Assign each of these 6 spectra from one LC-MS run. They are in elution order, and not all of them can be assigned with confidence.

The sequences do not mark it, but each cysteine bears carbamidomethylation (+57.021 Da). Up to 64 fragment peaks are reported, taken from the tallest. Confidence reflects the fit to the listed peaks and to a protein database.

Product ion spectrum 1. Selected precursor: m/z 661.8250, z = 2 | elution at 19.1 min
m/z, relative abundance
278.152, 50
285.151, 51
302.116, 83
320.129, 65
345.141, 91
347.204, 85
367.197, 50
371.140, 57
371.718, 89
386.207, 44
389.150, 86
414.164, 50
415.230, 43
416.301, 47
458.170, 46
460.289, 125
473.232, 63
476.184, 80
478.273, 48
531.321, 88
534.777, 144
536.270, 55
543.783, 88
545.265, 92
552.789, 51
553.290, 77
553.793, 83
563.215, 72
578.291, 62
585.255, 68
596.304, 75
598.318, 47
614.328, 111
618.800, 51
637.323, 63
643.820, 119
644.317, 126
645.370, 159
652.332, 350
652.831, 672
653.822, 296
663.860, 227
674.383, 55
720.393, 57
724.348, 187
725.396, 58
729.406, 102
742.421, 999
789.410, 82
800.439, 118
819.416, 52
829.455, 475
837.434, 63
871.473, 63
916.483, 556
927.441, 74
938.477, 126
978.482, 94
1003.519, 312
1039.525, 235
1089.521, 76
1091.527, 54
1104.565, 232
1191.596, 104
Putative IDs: unassigned
Observed mass: 1321.635 Da

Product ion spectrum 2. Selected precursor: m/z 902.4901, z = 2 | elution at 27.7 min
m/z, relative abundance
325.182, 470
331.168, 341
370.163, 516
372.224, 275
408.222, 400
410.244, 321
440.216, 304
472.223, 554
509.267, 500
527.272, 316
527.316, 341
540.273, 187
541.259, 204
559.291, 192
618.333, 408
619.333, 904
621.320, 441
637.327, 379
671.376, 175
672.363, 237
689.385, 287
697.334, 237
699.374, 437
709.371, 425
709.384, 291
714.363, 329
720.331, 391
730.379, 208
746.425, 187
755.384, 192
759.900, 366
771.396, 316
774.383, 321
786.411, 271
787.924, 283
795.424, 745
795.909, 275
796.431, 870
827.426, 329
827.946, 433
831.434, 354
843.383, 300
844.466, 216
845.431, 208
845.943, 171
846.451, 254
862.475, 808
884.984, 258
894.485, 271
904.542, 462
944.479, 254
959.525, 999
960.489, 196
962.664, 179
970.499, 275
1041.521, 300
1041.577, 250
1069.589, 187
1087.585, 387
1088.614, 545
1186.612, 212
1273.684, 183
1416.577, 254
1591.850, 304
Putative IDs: unassigned
Observed mass: 1802.966 Da

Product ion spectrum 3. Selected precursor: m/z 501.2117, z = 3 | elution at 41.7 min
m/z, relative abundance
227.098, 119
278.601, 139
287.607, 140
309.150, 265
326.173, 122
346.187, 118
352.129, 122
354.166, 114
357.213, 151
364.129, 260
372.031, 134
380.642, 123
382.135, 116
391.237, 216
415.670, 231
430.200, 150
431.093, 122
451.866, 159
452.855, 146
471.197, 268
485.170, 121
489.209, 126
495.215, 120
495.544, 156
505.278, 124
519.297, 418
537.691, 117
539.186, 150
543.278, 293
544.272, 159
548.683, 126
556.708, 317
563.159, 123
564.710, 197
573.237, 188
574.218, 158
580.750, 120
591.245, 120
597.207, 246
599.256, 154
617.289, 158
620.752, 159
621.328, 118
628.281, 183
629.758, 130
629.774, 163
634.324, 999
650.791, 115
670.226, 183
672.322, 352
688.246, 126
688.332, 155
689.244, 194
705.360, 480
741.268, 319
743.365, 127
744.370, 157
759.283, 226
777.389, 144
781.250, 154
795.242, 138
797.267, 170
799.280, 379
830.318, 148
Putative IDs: unknown
Observed mass: 1500.613 Da

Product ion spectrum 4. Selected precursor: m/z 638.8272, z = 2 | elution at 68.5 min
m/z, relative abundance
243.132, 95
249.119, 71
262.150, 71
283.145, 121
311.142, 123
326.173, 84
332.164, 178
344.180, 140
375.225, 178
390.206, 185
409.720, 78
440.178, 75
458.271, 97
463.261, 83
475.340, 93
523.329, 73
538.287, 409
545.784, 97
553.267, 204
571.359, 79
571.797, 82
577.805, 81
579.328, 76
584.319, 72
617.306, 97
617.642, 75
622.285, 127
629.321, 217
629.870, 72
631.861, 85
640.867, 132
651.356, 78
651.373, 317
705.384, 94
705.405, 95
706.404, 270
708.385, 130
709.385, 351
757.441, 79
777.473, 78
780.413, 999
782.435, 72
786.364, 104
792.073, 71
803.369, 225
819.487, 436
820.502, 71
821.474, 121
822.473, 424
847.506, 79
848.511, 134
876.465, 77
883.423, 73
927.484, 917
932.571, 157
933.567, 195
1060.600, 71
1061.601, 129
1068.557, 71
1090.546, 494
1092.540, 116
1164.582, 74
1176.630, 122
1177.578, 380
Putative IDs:
1) VSYFEIYLDK	99%
Precursor mass error: +0.9 ppm
Share of listed intensity explained: 40%
Bond coverage: 7 of 9
Observed mass: 1275.640 Da
Fragment ions: 332.16 b3-H2O; 375.23 y3; 390.21 int. FEI; 538.29 y4; 553.27 int. YFEI; 651.37 y5; 780.41 y6; 927.48 y7; 1090.55 y8; 1177.58 y9

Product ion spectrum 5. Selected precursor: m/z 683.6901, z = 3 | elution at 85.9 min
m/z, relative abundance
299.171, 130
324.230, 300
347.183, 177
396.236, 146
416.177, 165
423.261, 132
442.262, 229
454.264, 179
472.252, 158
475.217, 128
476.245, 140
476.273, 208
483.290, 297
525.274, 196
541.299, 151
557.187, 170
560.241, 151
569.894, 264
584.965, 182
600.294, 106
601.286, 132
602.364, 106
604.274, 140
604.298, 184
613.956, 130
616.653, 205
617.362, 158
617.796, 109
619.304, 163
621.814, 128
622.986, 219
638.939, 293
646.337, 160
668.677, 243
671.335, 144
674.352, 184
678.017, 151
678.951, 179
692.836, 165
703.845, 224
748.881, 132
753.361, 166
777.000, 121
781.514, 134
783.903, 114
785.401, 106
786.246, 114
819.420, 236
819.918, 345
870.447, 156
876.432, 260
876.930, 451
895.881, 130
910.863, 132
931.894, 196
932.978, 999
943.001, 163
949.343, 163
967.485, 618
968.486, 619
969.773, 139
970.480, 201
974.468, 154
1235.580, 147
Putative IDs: unidentified
Observed mass: 2048.048 Da

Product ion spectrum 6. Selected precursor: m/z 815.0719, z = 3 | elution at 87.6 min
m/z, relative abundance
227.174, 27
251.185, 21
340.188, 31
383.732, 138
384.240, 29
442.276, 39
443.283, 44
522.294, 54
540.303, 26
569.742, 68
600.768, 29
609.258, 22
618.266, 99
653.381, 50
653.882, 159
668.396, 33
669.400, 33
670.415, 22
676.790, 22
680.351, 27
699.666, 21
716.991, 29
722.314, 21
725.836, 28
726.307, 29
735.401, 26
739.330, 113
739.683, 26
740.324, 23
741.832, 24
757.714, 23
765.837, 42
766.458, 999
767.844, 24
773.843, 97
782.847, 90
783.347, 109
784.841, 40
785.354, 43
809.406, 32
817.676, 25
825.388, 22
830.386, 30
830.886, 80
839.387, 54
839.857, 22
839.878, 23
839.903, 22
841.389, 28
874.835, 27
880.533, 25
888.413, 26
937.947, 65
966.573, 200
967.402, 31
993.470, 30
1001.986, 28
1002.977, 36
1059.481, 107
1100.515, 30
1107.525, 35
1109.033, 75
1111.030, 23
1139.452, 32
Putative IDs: not identified
Observed mass: 2442.194 Da

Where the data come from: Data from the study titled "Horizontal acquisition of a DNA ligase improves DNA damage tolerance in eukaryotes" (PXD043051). This sample is of Adineta vaga origin. Protease: trypsin. The spectra were recorded on timsTOF Pro.